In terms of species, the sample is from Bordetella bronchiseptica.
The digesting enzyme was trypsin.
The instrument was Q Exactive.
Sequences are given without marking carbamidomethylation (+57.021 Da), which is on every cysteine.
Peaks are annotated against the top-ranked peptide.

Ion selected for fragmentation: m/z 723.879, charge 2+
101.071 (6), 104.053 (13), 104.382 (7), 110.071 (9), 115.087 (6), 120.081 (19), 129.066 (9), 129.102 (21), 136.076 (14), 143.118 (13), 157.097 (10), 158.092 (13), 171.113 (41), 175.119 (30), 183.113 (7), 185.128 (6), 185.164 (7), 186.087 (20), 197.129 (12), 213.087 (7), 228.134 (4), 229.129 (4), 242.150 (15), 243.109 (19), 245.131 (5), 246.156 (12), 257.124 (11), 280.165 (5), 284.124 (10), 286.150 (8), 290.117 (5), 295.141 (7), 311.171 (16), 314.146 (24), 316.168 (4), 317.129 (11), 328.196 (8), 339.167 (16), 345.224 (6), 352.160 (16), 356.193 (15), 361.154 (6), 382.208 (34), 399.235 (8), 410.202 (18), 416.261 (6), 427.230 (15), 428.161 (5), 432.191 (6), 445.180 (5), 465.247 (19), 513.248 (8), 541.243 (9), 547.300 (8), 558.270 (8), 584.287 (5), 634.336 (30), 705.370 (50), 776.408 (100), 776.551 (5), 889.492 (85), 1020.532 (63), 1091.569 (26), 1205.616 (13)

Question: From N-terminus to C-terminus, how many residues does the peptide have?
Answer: Length: 15 residues.

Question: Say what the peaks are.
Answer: 776.41 (y8); 889.49 (y9); 1020.53 (y10); 705.37 (y7); 171.11 (b2); 175.12 (y1); 634.34 (y6); 1091.57 (y11); 314.15 (int. GANA); 186.09 (int. AN); 243.11 (int. GAN); 410.20 (b5-17); 339.17 (b4-17); 356.19 (b4); 242.15 (b3); 427.23 (b5); 158.09 (y1-17); 104.05 (M immonium); 143.12 (a2); 1205.62 (y12); 246.16 (y2); 317.13 (int. NAM); 257.12 (int. ANA); 129.07 (int. GA); 541.24 (b6-17); 547.30 (y5); 328.20 (y3-17); 399.24 (y4-17); 558.27 (b6); 416.26 (y4); 361.15 (int. AASM); 101.07 (int. GA-28); 185.13 (int. LA); 345.22 (y3); 245.13 (int. ML); 290.12 (int. ASM); 316.17 (int. AML); 229.13 (y2-17)

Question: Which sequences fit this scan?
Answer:
- LGANAMLAASMAVAR	0.99

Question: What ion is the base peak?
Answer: At m/z 776.408: y8, corresponding to the last 8 residues (AASMAVAR), charge 1+.